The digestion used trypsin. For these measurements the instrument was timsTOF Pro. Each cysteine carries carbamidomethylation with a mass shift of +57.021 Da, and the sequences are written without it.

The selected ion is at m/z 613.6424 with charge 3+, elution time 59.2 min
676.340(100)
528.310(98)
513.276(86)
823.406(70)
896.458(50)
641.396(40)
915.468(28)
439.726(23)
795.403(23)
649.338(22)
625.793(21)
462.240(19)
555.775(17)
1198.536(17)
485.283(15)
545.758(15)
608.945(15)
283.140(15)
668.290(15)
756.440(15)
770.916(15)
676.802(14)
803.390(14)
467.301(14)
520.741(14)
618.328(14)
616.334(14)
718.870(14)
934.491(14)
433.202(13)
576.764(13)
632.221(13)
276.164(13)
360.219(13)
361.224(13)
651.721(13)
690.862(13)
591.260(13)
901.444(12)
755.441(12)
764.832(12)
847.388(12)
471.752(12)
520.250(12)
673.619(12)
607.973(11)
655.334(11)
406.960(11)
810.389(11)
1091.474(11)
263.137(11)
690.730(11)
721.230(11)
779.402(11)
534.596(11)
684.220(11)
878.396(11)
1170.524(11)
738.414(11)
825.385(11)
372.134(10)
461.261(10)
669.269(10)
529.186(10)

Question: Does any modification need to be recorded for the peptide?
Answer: No modification to report.

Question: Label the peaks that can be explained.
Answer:
360.219: y3
528.310: y5
641.396: y6
755.441: y7
915.468: y8
513.276: b5
676.340: b6
823.406: b7
1198.536: b10
738.414: y7-NH3
591.260: b10-NH3++
485.283: a5
1170.524: a10
607.973: precursor-NH3+++
283.140: PAN internal

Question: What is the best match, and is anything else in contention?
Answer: RDGIAYFTCNIPANVK
Conf.: very strong, 99%
Not ruled out: none close